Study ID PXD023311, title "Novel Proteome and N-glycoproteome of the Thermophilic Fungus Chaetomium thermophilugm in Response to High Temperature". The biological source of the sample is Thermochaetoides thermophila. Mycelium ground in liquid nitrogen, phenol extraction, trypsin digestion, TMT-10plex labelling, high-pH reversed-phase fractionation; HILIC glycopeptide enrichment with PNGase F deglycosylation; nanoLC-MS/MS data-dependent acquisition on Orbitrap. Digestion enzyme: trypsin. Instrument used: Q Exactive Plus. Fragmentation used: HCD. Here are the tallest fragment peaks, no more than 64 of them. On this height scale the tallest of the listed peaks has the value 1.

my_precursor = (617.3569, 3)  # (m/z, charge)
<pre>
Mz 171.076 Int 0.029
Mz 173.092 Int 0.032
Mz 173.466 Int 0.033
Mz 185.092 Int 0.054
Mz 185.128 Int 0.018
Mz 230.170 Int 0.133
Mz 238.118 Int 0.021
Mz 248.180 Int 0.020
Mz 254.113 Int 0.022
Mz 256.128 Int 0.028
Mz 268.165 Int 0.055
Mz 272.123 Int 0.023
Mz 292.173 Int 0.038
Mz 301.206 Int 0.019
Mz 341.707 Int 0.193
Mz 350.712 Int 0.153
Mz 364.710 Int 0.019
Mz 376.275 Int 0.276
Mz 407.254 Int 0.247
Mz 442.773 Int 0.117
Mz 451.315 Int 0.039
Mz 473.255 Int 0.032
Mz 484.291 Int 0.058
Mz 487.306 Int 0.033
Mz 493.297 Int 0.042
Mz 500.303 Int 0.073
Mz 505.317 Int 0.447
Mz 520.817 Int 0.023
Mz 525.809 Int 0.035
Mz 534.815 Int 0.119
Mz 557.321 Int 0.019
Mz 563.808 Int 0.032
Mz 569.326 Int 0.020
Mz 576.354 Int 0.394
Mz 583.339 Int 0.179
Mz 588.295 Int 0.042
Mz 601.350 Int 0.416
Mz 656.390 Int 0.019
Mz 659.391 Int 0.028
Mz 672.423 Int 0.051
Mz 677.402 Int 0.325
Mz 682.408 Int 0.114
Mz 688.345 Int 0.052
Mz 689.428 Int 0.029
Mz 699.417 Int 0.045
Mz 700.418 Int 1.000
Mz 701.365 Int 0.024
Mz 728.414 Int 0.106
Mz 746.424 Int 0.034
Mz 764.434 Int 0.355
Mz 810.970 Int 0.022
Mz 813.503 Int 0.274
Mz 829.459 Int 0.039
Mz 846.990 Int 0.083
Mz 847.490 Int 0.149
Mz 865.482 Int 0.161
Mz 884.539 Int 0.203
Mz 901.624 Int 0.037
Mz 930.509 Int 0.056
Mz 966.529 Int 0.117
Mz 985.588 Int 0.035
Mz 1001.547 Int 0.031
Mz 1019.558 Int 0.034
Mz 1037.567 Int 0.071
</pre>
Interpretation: [TMT6plex]-AAGATVIATTSTAEK[TMT6plex]
ID confidence: very strong
Precursor mass error: -4.0 ppm
Bond coverage: 12 of 14
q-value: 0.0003
Protein: Alcohol dehydrogenase-like protein (CTHT_0049370, G0SB93)
Position in protein: 189-203
Residues whose order the peaks leave open: A2-A4
Fragment ions:
173.092 int AT
185.128 int IA
230.170 intact tag
301.206 b1
376.275 y1
487.306 y2-18
500.303 b4
505.317 y2
576.354 y3
583.339 b5-18
601.350 b5
659.391 y4-18
672.423 a6
677.402 y4
682.408 b6-18
700.418 b6
746.424 y5-18
764.434 y5
813.503 b7
865.482 y6
884.539 b8
966.529 y7
985.588 b9
1019.558 y8-18
1037.567 y8